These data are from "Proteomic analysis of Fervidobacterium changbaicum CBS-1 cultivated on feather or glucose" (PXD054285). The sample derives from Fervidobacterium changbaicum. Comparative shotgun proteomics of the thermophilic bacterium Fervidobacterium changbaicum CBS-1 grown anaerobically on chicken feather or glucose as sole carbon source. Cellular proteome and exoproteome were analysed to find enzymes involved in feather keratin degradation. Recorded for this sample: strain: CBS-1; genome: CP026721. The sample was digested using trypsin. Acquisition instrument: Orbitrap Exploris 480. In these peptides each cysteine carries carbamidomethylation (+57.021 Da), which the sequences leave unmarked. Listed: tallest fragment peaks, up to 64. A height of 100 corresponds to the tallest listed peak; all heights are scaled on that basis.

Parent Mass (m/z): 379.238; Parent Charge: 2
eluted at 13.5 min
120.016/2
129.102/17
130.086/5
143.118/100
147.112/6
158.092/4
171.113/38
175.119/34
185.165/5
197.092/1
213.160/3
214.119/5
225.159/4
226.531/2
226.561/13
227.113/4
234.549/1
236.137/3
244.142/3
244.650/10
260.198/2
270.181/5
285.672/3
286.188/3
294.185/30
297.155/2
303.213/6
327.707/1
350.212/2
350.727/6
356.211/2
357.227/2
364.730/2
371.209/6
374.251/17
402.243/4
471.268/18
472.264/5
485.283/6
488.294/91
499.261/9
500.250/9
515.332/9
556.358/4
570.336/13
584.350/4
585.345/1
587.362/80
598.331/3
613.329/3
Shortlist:
- GLVNAKR, confident, 99%
PTMs: none | Calculated monoisotopic mass: 756.4606 Da | Explained intensity: 78% | Protein: Peptidase S8 (CBS1_04240, A0ABX5QRB4) | Species: Fervidobacterium changbaicum | Peptide ends: one end was not made by the enzyme
Matched peaks:
120.016/2 <unassigned>
129.102/17 <unassigned>
130.086/5 <unassigned>
143.118/100 <a2>
147.112/6 <unassigned>
158.092/4 <y1-NH3>
171.113/38 <b2>
175.119/34 <y1>
185.165/5 <int. LV-CO>
197.092/1 <unassigned>
213.160/3 <int. LV>
214.119/5 <int. VN>
225.159/4 <unassigned>
226.531/2 <unassigned>
226.561/13 <unassigned>
227.113/4 <unassigned>
234.549/1 <unassigned>
236.137/3 <y4-NH3++>
244.142/3 <unassigned>
244.650/10 <y4++>
260.198/2 <unassigned>
270.181/5 <b3>
285.672/3 <y5-NH3++>
286.188/3 <y2-NH3>
294.185/30 <y5++>
297.155/2 <unassigned>
303.213/6 <y2>
327.707/1 <unassigned>
350.212/2 <unassigned>
350.727/6 <y6++>
356.211/2 <unassigned>
357.227/2 <y3-NH3>
364.730/2 <unassigned>
371.209/6 <unassigned>
374.251/17 <y3>
402.243/4 <unassigned>
471.268/18 <y4-NH3>
472.264/5 <unassigned>
485.283/6 <unassigned>
488.294/91 <y4>
499.261/9 <unassigned>
500.250/9 <unassigned>
515.332/9 <unassigned>
556.358/4 <unassigned>
570.336/13 <y5-NH3>
584.350/4 <unassigned>
585.345/1 <unassigned>
587.362/80 <y5>
598.331/3 <unassigned>
613.329/3 <unassigned>